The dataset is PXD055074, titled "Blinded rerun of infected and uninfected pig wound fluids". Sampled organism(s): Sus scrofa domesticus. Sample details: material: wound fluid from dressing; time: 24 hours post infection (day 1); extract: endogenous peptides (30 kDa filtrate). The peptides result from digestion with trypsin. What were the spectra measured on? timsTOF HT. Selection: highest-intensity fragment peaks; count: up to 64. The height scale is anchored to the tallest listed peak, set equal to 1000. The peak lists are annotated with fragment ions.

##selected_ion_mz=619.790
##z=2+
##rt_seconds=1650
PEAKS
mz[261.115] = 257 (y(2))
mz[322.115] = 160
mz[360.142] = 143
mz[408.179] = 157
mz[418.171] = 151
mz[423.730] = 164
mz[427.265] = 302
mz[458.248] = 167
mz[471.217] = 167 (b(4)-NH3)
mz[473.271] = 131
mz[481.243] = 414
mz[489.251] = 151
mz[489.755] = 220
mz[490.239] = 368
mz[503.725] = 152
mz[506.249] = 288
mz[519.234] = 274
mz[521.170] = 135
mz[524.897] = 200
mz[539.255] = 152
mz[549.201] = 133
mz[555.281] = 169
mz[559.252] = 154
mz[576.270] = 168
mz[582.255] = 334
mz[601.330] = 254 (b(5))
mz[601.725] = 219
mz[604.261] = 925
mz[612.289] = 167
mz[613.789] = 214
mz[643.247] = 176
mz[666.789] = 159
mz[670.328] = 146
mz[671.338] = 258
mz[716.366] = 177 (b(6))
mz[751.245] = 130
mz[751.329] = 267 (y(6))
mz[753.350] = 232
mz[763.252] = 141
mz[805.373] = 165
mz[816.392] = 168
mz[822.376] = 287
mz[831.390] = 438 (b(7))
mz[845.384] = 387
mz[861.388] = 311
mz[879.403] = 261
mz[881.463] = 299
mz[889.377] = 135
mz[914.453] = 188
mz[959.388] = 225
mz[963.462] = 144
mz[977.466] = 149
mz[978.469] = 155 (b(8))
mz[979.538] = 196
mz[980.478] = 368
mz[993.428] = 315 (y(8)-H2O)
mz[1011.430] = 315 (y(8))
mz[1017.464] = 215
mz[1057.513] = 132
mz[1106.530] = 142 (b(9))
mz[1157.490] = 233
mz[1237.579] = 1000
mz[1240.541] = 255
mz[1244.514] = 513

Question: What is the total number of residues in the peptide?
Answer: Its length is 10 residues.

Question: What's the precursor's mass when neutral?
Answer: Neutral mass = 2 × (m/z − 1.00728) = 1237.565 Da.

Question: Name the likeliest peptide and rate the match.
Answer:
* VQPYLDDFQN, 99%

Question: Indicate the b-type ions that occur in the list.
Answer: b5, b6, b7, b8 and b9.

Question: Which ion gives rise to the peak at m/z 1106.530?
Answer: The m/z 1106.530 peak is b(9), meaning the first 9 residues (VQPYLDDFQ), charge 1+.

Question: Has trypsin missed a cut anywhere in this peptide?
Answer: The peptide contains none.

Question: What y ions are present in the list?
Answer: y2, y6 and y8.